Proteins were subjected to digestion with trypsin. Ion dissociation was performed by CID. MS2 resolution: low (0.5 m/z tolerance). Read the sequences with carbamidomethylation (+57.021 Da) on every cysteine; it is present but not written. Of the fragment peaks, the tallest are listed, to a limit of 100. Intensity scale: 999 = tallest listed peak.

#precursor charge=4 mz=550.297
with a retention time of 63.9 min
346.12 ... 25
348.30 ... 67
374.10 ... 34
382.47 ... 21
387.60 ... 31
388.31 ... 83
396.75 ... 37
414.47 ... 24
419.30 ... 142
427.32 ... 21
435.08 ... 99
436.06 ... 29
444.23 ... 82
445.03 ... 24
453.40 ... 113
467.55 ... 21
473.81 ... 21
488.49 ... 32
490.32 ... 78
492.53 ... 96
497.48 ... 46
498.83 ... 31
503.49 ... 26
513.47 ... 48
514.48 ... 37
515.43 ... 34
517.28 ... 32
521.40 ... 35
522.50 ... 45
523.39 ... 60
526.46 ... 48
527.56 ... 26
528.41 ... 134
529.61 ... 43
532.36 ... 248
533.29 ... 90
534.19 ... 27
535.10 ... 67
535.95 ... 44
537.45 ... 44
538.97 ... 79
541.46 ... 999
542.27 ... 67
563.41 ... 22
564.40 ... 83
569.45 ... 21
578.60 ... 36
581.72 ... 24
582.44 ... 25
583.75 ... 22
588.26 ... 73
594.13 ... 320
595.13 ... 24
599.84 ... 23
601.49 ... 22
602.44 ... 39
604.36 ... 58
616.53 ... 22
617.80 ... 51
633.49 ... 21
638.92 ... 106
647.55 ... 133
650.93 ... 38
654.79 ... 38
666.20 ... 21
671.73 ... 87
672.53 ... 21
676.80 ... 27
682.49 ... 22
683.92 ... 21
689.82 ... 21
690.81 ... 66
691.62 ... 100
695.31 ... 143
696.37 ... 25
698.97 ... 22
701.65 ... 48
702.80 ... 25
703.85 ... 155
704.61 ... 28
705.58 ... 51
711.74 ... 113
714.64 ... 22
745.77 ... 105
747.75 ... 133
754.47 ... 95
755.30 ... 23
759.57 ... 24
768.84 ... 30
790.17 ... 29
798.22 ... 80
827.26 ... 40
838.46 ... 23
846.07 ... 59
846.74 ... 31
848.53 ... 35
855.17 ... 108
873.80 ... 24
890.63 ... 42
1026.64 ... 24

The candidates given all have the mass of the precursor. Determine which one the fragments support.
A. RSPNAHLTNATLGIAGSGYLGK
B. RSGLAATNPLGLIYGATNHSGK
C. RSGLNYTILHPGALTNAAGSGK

Candidate C. Matched b and y ions stand at 12 for A, 11 for B and 30 for C.

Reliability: 99%
Peaks accounted for: [(348.30, "y4"), (419.30, "y5 +A"), (490.32, "y6 +A"), (604.36, "y7 +N"), (647.55, "y14++"), (703.85, "y15++ +I"), (754.47, "y16++ +T"), (528.41, "b5"), (453.40, "b8++ +YTI"), (747.75, "b14++"), (798.22, "b15++ +T"), (855.17, "b16++ +N"), (594.13, "b17+++ +A")]